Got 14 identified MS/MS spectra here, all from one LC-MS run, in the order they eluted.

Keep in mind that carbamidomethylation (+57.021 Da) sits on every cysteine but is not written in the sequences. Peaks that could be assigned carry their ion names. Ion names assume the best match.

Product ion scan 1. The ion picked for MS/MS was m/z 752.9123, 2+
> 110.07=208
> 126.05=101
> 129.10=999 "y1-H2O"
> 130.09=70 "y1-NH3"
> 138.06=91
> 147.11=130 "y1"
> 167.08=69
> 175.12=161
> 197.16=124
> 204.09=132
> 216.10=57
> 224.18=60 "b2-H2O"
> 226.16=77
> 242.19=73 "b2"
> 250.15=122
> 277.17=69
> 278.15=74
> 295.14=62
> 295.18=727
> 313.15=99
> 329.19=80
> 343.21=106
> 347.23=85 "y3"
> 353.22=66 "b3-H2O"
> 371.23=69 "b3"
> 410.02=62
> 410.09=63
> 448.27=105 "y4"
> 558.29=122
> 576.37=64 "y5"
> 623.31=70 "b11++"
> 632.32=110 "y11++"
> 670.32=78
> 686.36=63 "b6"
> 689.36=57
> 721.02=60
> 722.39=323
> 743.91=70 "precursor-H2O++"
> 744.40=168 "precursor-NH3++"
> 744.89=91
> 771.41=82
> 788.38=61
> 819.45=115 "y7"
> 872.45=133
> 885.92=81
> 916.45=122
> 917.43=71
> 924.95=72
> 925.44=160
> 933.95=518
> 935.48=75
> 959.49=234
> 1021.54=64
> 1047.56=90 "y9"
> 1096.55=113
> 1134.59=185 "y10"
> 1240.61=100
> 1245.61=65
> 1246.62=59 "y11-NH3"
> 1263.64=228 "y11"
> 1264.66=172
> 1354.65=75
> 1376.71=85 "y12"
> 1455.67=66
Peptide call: KIESIDNEKTSLK
Assignment confidence: secure
Backbone bonds with an ion: 10 of 12 | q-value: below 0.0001 | Measured neutral mass: 1503.810 Da

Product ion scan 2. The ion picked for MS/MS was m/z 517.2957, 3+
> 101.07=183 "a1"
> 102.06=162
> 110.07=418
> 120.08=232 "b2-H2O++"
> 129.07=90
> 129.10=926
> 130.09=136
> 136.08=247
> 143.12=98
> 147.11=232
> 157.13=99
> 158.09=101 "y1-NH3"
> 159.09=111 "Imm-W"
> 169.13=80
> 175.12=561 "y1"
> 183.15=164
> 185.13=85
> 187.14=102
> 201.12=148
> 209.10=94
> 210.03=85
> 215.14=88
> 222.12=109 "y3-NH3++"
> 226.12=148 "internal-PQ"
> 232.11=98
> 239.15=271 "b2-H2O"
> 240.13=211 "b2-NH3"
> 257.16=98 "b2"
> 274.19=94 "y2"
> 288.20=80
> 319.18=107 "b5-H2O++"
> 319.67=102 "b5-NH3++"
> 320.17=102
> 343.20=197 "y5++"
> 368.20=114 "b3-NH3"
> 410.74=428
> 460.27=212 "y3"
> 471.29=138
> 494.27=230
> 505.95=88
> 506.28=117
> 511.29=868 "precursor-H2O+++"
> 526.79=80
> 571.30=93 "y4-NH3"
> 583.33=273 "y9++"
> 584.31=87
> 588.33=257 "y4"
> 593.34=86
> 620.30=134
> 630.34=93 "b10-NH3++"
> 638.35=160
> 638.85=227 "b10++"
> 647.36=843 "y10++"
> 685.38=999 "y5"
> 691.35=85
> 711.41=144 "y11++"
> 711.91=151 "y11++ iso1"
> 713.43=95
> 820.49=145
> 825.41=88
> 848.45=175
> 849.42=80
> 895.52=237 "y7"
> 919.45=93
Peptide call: QKQNRPIPQWVR
Assignment confidence: secure
Backbone bonds with an ion: 9 of 11 | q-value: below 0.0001 | Measured neutral mass: 1548.865 Da

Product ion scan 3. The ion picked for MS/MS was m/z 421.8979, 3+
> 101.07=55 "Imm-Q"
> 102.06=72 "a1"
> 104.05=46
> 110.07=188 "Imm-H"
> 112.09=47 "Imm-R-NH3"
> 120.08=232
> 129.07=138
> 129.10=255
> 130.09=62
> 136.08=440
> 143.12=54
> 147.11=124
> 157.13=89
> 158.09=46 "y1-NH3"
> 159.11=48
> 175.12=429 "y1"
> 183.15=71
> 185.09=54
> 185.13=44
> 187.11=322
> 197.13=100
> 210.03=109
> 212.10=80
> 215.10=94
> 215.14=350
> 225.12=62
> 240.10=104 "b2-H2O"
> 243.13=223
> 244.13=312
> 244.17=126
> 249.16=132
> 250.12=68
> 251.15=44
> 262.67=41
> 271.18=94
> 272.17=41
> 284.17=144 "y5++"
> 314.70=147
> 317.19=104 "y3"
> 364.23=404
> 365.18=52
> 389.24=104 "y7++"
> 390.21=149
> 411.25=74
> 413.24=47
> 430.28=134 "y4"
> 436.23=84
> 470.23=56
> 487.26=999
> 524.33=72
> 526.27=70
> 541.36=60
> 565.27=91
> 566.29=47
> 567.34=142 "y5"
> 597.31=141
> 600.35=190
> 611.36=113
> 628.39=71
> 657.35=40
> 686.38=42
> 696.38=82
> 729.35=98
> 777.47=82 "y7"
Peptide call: EQQTPLHIAAR
Assignment confidence: secure
Backbone bonds with an ion: 5 of 10 | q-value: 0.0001 | Measured neutral mass: 1262.672 Da

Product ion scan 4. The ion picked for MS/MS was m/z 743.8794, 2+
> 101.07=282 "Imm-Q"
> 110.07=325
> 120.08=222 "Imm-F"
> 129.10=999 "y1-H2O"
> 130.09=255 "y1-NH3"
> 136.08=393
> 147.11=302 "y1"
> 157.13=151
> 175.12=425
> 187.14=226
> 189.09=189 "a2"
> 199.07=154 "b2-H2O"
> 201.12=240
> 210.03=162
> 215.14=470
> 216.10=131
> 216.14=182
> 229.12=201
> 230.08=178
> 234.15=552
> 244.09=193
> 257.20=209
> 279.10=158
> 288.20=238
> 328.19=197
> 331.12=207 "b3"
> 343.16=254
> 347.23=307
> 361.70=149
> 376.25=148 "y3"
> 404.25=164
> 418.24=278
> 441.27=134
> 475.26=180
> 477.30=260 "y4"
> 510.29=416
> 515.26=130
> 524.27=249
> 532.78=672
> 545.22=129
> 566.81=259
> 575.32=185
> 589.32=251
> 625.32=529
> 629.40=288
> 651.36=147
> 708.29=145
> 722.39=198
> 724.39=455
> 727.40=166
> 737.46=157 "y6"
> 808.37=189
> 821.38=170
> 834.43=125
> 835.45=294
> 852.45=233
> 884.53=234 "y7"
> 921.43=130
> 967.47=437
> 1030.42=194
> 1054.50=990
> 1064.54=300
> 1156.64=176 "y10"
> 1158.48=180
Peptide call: DTNGSQFFITTKK
Assignment confidence: probable
Backbone bonds with an ion: 6 of 12 | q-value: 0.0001 | Measured neutral mass: 1485.744 Da
Probably mixed in: KKHQEALNDLSDQVDYLSK (3+, m/z 744.38): y2 234.15, b2 257.20, y3 347.23, y4 510.29, y5 625.32, b5 651.36, b6 722.39, y6 724.39, y7 852.45, y8 967.47, y9 1054.50

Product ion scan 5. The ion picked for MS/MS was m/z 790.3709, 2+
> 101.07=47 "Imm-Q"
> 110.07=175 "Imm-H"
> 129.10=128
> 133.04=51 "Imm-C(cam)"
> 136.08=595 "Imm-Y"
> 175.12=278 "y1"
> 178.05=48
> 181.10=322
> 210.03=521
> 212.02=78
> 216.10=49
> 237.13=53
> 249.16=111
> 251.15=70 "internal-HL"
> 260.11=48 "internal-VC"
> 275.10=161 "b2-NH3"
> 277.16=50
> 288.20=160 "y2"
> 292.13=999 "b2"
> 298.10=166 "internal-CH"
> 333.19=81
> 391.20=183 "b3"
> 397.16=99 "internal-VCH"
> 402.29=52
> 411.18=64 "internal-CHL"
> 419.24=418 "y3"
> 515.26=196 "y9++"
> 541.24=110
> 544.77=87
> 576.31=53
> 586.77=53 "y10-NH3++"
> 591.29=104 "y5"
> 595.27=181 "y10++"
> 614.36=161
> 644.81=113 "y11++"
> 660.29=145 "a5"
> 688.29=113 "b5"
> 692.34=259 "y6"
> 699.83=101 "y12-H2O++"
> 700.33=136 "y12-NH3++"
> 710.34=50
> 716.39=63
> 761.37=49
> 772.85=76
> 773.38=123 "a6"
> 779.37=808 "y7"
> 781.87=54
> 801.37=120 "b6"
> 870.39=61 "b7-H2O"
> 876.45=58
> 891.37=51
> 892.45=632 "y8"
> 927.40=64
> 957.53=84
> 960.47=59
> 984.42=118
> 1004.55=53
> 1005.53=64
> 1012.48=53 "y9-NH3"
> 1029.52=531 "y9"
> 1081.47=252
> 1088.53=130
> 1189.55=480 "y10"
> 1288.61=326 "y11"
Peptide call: YQVCHLSTGDMLR
Assignment confidence: secure
Backbone bonds with an ion: 10 of 12 | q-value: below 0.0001 | Measured neutral mass: 1578.727 Da

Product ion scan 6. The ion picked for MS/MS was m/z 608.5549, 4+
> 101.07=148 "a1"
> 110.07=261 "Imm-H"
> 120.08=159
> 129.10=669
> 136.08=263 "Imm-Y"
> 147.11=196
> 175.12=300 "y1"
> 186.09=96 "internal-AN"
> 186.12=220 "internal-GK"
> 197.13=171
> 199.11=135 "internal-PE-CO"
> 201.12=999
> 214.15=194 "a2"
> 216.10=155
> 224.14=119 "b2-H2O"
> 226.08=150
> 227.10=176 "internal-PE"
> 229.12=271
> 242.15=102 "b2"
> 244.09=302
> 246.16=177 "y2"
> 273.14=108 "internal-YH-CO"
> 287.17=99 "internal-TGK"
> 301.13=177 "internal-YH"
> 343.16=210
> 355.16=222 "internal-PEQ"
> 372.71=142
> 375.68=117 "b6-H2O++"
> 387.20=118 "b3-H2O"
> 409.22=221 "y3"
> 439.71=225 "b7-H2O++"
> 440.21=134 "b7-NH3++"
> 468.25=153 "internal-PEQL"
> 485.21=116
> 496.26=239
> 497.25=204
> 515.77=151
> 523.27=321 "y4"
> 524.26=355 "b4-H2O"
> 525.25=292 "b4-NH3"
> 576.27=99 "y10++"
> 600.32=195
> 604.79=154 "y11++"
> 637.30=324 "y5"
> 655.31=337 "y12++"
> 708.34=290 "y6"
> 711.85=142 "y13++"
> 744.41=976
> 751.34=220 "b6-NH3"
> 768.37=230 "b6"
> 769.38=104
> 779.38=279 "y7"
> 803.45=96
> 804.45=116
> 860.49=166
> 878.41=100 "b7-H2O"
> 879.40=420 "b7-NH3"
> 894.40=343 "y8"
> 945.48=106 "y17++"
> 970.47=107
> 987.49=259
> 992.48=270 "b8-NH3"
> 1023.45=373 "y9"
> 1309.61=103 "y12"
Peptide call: QLYHPEQLITGKEDAANNYAR
Assignment confidence: secure
Backbone bonds with an ion: 16 of 20 | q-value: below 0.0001 | Measured neutral mass: 2430.190 Da

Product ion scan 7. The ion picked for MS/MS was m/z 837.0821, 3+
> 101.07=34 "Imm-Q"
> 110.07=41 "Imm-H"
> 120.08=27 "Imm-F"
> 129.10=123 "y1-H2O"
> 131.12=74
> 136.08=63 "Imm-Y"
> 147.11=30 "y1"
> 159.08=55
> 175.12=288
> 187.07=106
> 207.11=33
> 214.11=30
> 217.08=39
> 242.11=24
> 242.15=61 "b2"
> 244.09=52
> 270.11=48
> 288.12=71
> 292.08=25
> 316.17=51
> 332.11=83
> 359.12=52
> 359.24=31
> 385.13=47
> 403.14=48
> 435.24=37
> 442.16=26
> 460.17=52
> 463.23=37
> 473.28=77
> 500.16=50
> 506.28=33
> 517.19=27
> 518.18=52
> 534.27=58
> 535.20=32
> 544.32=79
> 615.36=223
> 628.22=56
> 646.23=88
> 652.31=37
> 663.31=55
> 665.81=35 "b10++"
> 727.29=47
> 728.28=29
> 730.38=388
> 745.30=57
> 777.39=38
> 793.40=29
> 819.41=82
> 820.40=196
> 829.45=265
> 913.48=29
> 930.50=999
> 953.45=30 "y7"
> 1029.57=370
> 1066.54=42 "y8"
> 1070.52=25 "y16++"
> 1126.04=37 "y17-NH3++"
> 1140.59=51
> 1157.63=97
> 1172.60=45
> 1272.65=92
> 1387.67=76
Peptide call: LQQFFNHHMFILEQEEYKK
Assignment confidence: probable
Backbone bonds with an ion: 6 of 18 | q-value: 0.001 | Measured neutral mass: 2508.224 Da
Probably mixed in: DATDDQVTVDAANAIR (2+, m/z 837.90): y1 175.12, b2 187.07, b3 288.12, y3 359.24, b4 403.14, y4 473.28, y5 544.32, y6 615.36, b6 646.23, y7 730.38, b7 745.30, y8 829.45, y9 930.50, y10 1029.57, y11 1157.63, y12 1272.65

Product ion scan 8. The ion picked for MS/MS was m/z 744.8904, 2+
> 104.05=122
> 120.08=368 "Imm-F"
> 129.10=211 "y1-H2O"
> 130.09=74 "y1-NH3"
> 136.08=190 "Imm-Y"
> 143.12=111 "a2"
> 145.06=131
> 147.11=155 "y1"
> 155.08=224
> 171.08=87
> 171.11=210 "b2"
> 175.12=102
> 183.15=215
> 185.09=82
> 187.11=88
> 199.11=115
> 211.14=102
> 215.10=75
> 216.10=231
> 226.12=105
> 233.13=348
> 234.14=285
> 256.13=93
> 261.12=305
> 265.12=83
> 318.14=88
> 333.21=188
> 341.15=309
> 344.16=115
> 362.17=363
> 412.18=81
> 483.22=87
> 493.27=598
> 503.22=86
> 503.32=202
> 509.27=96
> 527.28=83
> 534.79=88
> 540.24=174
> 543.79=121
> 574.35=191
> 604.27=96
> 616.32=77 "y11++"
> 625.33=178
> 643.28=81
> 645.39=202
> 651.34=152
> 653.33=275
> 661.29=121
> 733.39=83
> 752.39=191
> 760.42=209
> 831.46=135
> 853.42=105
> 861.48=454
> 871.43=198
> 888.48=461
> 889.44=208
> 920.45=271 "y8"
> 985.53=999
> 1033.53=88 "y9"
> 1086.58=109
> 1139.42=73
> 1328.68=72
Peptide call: AVSPTIGASFFTYK
Assignment confidence: probable
Backbone bonds with an ion: 5 of 13 | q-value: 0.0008 | Measured neutral mass: 1487.766 Da

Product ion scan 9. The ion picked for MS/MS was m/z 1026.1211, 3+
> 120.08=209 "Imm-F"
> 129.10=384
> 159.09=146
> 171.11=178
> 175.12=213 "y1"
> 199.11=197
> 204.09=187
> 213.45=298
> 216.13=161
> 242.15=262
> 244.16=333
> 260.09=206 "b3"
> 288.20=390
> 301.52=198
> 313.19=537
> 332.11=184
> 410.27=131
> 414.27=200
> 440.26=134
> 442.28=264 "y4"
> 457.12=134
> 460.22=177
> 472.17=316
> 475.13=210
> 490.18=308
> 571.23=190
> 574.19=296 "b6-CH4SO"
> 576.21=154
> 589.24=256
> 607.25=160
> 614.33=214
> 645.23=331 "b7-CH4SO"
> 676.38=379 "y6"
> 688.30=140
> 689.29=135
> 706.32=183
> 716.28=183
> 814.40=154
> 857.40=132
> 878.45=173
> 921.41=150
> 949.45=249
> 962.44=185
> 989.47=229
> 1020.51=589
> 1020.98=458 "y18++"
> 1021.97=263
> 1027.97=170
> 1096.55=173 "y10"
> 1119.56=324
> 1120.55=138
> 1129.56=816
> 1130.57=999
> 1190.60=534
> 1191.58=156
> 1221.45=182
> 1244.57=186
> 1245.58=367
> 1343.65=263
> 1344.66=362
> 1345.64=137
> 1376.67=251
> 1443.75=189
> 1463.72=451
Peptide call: SGDACM(+15.99)ADLVPSKPM(+15.99)CVEAFSDYAPLGR
Assignment confidence: probable
Backbone bonds with an ion: 6 of 27 | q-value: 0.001 | Measured neutral mass: 3075.341 Da

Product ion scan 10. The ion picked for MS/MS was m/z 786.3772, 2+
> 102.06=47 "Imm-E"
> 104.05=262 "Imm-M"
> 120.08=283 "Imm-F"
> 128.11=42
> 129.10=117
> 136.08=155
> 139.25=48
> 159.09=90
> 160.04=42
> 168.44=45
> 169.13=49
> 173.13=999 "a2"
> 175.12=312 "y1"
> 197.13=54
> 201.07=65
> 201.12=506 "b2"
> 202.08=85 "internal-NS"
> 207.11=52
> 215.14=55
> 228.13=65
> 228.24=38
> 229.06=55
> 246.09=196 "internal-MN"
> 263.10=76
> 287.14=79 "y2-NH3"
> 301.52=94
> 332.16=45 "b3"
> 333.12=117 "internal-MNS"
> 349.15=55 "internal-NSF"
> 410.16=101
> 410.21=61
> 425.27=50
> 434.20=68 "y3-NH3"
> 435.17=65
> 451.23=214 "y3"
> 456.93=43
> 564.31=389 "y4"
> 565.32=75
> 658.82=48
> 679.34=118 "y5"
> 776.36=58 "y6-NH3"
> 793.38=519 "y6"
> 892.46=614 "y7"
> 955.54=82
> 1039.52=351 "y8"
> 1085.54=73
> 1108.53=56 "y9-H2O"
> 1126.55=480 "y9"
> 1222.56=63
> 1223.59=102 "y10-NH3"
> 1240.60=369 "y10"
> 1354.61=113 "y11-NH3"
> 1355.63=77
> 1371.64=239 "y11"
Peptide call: SIMNSFVNDIFER
Assignment confidence: secure
Backbone bonds with an ion: 10 of 12 | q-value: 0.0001 | Measured neutral mass: 1570.740 Da

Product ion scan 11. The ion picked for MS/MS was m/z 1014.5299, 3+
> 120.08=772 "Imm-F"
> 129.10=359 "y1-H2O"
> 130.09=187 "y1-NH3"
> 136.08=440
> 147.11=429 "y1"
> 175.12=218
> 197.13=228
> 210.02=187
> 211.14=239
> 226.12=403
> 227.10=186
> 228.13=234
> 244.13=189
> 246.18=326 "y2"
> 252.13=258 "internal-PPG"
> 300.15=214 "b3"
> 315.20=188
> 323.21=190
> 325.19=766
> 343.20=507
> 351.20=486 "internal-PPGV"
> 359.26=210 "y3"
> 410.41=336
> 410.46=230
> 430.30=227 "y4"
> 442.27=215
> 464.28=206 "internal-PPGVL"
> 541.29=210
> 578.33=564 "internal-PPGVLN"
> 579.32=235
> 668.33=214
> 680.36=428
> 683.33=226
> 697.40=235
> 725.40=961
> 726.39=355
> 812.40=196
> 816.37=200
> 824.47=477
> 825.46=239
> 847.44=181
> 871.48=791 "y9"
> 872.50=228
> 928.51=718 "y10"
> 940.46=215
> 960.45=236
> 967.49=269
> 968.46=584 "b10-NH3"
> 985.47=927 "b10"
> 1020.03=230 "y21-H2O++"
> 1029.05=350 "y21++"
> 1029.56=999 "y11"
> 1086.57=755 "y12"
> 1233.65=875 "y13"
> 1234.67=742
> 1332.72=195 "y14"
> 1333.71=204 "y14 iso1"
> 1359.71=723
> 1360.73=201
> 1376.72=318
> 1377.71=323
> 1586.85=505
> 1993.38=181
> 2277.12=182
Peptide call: LGEVCNAAGLPPGVLNFVFGTGPSAGEAIVK
Assignment confidence: probable
Backbone bonds with an ion: 12 of 30 | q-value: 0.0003 | Measured neutral mass: 3040.568 Da

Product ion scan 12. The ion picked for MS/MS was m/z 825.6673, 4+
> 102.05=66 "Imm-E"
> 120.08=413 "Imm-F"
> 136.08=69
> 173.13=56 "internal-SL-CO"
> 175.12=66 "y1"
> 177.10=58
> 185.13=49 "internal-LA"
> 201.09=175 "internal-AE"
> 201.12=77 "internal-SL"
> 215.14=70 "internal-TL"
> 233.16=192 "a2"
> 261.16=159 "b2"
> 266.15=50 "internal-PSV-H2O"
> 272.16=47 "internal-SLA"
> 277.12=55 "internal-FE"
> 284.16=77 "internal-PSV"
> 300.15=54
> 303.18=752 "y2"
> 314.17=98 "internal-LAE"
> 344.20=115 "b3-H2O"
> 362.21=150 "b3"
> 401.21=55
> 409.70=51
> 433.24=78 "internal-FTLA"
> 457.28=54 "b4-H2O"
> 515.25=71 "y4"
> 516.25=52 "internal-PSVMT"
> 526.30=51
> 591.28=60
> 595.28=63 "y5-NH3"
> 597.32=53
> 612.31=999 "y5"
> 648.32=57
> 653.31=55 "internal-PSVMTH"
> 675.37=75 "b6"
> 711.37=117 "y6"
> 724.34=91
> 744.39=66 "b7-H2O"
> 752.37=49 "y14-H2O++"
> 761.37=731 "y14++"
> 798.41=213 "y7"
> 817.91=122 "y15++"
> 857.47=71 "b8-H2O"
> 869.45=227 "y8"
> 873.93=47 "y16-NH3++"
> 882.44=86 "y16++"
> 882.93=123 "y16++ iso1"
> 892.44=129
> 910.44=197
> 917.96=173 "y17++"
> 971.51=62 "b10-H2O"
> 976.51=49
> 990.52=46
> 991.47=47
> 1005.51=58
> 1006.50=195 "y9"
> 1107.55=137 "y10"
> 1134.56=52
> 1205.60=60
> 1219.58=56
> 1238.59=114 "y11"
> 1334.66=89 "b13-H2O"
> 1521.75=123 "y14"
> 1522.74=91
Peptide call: IFTLAESLGGFESLAELPSVMTHASVPPDQR
Assignment confidence: secure
Backbone bonds with an ion: 17 of 30 | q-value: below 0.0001 | Measured neutral mass: 3298.640 Da

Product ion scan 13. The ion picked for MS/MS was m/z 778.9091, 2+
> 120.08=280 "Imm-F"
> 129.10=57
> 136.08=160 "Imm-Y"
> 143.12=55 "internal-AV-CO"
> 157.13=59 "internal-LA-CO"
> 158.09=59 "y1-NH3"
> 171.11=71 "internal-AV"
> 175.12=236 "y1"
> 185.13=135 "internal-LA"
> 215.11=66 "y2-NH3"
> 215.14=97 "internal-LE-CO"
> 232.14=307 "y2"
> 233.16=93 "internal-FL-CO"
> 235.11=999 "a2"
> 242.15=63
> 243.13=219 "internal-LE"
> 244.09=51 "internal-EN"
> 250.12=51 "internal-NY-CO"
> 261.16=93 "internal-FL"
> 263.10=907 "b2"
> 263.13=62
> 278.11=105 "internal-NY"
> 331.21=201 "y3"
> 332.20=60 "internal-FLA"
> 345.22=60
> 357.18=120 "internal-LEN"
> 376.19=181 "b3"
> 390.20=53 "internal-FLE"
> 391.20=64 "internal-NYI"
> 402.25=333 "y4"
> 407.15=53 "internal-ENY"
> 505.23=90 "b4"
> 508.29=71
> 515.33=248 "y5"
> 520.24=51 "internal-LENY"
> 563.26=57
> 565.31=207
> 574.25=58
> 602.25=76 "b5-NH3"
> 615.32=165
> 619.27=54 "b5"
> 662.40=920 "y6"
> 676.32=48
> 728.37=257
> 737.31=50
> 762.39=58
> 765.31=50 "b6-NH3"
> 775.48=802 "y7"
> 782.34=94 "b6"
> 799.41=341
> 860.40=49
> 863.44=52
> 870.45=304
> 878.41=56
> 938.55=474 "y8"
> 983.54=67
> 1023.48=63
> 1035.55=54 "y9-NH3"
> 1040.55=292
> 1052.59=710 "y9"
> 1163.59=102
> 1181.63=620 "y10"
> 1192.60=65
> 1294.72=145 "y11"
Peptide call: DFLENYIFLAVGR
Assignment confidence: secure
Backbone bonds with an ion: 11 of 12 | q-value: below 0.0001 | Measured neutral mass: 1555.804 Da

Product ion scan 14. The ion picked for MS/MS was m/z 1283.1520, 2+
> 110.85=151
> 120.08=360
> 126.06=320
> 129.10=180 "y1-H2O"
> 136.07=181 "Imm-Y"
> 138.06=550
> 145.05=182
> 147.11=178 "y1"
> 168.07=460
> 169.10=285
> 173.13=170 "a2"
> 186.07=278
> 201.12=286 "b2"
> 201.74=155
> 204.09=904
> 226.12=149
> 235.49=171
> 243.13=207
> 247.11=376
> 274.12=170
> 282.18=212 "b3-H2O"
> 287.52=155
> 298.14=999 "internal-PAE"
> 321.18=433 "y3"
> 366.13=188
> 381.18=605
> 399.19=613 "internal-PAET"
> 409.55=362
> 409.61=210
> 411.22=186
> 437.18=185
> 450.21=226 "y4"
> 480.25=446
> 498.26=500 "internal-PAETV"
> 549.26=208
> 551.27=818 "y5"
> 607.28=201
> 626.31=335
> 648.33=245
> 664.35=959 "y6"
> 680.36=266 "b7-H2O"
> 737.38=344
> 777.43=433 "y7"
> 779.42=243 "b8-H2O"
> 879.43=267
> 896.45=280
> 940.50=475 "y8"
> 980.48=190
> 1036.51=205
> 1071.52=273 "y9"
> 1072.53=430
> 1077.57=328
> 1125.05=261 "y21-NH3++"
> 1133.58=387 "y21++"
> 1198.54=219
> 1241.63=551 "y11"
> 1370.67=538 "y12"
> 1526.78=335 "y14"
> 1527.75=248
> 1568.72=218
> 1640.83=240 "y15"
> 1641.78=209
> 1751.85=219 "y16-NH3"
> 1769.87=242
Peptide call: LSVPAETVQNGVEGLMYLLTESSK
Assignment confidence: secure
Backbone bonds with an ion: 14 of 23 | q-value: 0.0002 | Measured neutral mass: 2564.289 Da

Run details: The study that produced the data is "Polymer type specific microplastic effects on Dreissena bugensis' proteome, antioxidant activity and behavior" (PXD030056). Sample organism: Dreissena rostriformis bugensis. Sample conditions: material: digestive gland. Cleavage enzyme: trypsin. Instrument used: Q Exactive HF-X.